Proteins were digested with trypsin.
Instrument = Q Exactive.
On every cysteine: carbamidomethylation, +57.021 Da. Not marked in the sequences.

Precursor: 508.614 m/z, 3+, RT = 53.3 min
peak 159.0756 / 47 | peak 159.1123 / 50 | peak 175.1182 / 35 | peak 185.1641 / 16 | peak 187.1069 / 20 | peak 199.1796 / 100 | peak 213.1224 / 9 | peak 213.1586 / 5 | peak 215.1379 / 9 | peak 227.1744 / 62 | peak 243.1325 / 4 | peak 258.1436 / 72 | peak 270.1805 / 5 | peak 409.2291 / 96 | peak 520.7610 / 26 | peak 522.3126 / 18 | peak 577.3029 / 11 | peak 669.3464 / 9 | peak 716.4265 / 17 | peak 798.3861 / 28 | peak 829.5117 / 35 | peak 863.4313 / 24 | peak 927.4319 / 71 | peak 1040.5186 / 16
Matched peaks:
175.12: y1 +R
409.23: y3 +PH
522.31: y4 +L
669.35: y5 +M(+15.99)
798.39: y6 +E
927.43: y7 +E
1040.52: y8 +I
520.76: y8^2
577.30: y9^2 +L
159.08: b2 +TG
258.14: b3 +V
863.43: y7-64
185.16: internal-VI-28
199.18: internal-IL-28
213.16: internal-VI
215.14: internal-IE-28
227.17: internal-IL
243.13: internal-IE
270.18: internal-GVI
Rank 1: TGVILIEEM(+15.99)LPHR
Confidence: 0.99
Modified residues: oxidation on M9; Theoretical neutral mass: 1522.8177 Da; Cleavages seen: 10 of 12; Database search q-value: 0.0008; Precursor neutral mass: 1522.820 Da